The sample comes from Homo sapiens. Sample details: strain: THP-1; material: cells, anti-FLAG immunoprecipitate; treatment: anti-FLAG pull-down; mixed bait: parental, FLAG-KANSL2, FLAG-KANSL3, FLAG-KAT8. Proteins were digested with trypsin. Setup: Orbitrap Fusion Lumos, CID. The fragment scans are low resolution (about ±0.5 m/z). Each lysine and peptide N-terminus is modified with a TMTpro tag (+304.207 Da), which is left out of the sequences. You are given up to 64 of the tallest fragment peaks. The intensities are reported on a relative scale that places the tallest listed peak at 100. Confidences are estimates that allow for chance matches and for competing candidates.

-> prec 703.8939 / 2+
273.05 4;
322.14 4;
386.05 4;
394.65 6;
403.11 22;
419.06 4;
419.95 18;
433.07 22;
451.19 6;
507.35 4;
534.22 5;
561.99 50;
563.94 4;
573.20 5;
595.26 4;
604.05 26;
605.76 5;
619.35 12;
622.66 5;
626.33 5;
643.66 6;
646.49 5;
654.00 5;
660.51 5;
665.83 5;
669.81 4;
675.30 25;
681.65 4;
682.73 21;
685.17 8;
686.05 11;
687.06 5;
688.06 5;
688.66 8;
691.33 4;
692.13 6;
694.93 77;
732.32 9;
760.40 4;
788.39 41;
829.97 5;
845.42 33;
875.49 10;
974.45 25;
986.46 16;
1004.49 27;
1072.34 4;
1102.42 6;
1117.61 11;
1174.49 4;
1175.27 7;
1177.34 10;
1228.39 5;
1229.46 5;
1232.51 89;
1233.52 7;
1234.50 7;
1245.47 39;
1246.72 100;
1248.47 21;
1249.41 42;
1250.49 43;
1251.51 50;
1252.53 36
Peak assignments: y(2)-NH3 (273.05) | y(3)-NH3 (386.05) | y(3) (403.11) | b(1) (433.07) | a(2) (534.22) | y(5) (619.35) | b(3) (675.30) | parent-H2O²⁺ (694.93) | y(6) (732.32) | a(4) (760.40) | b(4) (788.39) | y(7) (845.42) | b(5) (875.49) | y(8) (974.45) | b(6)-H2O (986.46) | b(6) (1004.49) | b(7) (1117.61) | b(8) (1232.51) | b(8) 13C (1233.52)
Top candidate: QELISELDR 99%
Modified residues: only the fixed ones; Formula: C54[13C]7H104N14[15N]2O21; Monoisotopic mass: 1405.7737 Da; Precursor error: -0.4 ppm; Intensity explained: 41%; Bonds covered: 8 of 8; Protein match: E3 ubiquitin-protein ligase TRIM21 (TRIM21, P19474); Position in protein: 226-234; Specificity: one end was not made by the enzyme; Residues the ladder does not order: none